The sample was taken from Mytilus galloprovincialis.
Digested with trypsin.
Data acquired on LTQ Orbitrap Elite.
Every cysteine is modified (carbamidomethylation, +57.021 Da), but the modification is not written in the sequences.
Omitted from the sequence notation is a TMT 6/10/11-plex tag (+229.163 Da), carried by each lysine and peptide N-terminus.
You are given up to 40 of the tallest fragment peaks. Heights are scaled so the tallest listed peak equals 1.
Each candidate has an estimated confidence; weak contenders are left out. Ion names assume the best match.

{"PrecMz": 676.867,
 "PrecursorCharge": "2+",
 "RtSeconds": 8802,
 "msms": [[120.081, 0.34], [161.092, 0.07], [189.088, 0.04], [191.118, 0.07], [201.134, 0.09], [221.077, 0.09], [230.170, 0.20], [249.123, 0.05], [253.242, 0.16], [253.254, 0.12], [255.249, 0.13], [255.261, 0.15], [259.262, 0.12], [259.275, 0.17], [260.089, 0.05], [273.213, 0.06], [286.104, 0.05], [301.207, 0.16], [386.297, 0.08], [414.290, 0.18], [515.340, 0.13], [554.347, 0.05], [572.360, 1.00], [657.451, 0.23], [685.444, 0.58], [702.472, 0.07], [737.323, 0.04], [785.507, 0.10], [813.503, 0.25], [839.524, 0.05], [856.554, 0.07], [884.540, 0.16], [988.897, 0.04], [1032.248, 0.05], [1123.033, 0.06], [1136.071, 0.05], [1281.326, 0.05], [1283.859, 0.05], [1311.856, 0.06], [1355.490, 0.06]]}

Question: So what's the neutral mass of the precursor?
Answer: First m/z − 1.00728, then × 2: 1351.719 Da.

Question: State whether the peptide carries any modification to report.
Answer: No reportable modification.

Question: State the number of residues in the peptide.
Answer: Its length is 11 residues.

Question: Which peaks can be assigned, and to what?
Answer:
- 120.081: imm. F
- 161.092: int TS-CO
- 189.088: int TS
- 221.077: y2
- 230.170: whole tag
- 249.123: int FT
- 273.213: a1
- 301.207: b1
- 386.297: a2
- 414.290: b2
- 515.340: b3
- 554.347: b4-H2O
- 572.360: b4
- 657.451: a5
- 685.444: b5
- 785.507: a6
- 813.503: b6
- 884.540: b7

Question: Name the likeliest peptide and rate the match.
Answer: AITGIQAFTSD (confidence 0.99)

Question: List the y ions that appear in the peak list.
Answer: y2.

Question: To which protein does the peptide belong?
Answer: glutaryl-CoA dehydrogenase (ETF) (MGAL_10B089343, A0A8B6GA42), residues 241 to 251.

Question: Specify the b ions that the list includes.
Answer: b1, b2, b3, b4, b5, b6 and b7.

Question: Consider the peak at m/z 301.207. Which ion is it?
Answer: The ion b1 gives the peak at m/z 301.207; it corresponds to the first residue (A), charge 1+.